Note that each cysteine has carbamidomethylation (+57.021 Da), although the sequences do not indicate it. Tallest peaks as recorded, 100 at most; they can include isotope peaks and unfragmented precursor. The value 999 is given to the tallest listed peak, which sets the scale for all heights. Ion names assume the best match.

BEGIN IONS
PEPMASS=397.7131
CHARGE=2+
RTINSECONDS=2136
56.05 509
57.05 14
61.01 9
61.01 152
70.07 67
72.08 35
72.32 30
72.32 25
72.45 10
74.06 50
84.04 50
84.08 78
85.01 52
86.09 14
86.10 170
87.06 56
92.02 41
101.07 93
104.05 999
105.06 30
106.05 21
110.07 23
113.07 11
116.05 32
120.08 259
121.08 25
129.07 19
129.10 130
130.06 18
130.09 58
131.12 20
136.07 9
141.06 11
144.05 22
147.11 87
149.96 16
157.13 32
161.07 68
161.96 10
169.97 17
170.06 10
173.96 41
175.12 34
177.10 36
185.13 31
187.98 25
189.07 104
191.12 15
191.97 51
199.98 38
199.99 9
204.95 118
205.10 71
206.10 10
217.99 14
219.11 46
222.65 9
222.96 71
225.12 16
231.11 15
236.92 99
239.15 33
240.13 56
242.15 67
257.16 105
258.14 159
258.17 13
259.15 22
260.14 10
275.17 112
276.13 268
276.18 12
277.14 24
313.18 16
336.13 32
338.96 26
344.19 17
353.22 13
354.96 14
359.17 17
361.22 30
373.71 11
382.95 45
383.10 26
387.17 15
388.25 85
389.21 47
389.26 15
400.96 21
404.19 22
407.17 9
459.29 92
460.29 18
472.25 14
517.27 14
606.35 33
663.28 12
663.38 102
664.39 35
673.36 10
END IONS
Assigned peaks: y1 at 147.11, y2 at 275.17, y3 at 388.25, y4 at 459.29, y5 at 606.35, y6 at 663.38, b2 at 189.07, b3 at 336.13, b4 at 407.17, y1-H2O at 129.10, y1-NH3 at 130.09, y2-H2O at 257.16, y2-NH3 at 258.14, a2 at 161.07, internal AL-CO at 157.13, internal GF-CO at 177.10, internal AL at 185.13, internal FA-CO at 191.12, internal GF at 205.10, internal FA at 219.11, internal LQ at 242.15, internal GFA at 276.13, internal ALQ at 313.18, internal GFAL at 389.21, immonium Q-NH3 at 84.04, immonium K-NH3 at 84.08, immonium L/I at 86.10, immonium Q at 101.07, immonium M at 104.05, immonium F at 120.08, immonium M M+1 at 105.06, immonium F M+1 at 121.08, internal GF M+1 at 206.10, y2-NH3 M+1 at 259.15, y2 M+1 at 276.18, internal GFA M+1 at 277.14, y3 M+1 at 389.26, y4 M+1 at 460.29, y6 M+1 at 664.39
Suggested sequence: MGFALQK
Conf.: 0.99
Modified residues: none | Chemical formula: C36H59N9O9S | Calculated mass: 793.4156 Da | Bonds covered: 6 of 6 | Protein: Elongation factor G (fusA, A0A0K2G9I2) | Taxon: Nitrospira moscoviensis | Measured neutral mass: 793.412 Da | Order taken from the database: none

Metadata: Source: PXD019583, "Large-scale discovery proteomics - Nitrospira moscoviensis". The sample under study is from Nitrospira moscoviensis. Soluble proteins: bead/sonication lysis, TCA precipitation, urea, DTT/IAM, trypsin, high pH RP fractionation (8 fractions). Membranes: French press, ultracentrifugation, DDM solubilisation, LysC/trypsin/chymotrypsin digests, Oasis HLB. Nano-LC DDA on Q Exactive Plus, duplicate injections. Sample conditions: run type: fraction series; strain: M-1; genome: NZ_CP011801.1; material: cells; medium: NOB mineral salts medium with nitrite; setting: membrane bioreactor, steady state; extract: soluble protein fraction, high pH reversed-phase fractionated; fraction: high pH fraction 5. The sample was digested using trypsin.